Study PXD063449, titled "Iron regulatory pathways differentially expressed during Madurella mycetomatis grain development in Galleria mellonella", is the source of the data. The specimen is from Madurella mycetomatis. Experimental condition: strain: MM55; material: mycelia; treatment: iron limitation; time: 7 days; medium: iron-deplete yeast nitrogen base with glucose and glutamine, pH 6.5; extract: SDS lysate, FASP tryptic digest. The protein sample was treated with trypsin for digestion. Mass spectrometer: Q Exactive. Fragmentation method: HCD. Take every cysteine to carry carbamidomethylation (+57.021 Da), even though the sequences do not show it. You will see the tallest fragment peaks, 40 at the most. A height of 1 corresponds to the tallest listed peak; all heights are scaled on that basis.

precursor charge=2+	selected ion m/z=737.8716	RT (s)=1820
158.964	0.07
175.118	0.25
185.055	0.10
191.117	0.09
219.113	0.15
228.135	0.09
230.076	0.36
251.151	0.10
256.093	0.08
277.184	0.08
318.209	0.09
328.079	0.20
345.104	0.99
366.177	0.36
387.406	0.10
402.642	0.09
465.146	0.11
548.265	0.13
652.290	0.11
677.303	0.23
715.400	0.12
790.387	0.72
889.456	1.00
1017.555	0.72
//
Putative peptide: DNDIKVIECNVR
Posterior probability: 0.99
Lower-ranked matches: none
Precursor mass error: +2.8 ppm | Explained intensity: 72% | Bonds covered: 8 of 11 | Order not fixed by the main ion series: D1-N2, C9-V11
Peak identities:
- 889.46: y(7)
- 345.10: b(3)
- 1017.56: y(8)
- 790.39: y(6)
- 230.08: b(2)
- 175.12: y(1)
- 677.30: y(5)
- 328.08: b(3)-NH3
- 548.27: y(4)